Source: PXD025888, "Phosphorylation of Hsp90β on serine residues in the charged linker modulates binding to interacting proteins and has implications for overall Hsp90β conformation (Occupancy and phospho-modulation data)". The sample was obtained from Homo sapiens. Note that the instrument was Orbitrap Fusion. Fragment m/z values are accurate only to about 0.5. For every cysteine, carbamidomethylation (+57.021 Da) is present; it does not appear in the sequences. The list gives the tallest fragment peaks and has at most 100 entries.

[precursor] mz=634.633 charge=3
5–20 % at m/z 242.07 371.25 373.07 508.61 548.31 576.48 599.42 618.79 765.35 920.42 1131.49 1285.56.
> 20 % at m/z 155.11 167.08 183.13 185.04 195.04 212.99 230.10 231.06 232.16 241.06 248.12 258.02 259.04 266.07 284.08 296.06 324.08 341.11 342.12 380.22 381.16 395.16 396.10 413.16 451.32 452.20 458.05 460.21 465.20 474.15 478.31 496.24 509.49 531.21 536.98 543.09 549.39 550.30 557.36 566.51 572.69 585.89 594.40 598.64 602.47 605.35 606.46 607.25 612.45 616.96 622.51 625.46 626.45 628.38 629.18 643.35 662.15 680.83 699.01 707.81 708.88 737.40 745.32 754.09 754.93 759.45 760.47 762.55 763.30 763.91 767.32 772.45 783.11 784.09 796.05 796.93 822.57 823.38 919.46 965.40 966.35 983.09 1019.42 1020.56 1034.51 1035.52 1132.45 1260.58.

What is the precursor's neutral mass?
From (m/z − 1.00728) × 3 we get 1900.877 Da.

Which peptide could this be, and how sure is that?
EETQEDK[+8.0142]DCPIK[+8.0142]EEK[+8.0142] [99%]

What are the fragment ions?
155.11 → y1
231.06 → a2
241.06 → b2-H2O
259.04 → b2
284.08 → y2
342.12 → b3-H2O
380.22 → y6 2+
413.16 → y3
460.21 → y7 2+
549.39 → y4
550.30 → y4 13C
572.69 → b9 2+
585.89 → y9 2+
643.35 → y10 2+
707.81 → y11 2+
745.32 → b12 2+
759.45 → y6
760.47 → y6 13C
822.57 → y13 2+
919.46 → y7
920.42 → y7 13C
1034.51 → y8
1285.56 → y10

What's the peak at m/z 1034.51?
The peak at m/z 1034.51 is assigned to y8, which represents the last 8 residues (DCPIKEEK), charge 1+.